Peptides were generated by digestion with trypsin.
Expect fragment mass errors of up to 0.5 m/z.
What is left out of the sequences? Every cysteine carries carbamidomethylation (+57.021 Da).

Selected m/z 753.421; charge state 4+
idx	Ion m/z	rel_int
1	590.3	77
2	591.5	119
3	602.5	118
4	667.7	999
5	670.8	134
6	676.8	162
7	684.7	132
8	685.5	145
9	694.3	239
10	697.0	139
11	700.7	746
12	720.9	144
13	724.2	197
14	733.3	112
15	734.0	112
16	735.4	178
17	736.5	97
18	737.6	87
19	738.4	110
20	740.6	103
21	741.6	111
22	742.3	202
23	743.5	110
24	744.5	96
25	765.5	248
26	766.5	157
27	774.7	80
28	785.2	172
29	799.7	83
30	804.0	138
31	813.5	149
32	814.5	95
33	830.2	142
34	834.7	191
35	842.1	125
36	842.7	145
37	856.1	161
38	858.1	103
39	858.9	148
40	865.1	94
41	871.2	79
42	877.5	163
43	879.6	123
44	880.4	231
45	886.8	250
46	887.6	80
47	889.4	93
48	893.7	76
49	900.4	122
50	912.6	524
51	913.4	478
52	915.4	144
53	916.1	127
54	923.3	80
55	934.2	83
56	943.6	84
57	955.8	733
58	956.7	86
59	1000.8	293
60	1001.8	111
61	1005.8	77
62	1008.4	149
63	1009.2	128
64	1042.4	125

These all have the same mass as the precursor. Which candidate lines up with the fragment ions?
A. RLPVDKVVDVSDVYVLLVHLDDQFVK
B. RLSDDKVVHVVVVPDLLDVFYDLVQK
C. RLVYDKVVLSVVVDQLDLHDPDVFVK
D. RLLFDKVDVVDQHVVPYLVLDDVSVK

B, sequence RLSDDKVVHVVVVPDLLDVFYDLVQK. b and y ions matched to peaks: 6 for A, 19 for B, 3 for C and 4 for D.

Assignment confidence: confident, 99%
Marked peaks:
602.5	y5
667.7	b18 3+
700.7	b19 3+
724.2	b13 2+
765.5	y6
766.5	y6 isotope
830.2	b15 2+
886.8	b16 2+
912.6	y7
955.8	b25 3+
1000.8	b18 2+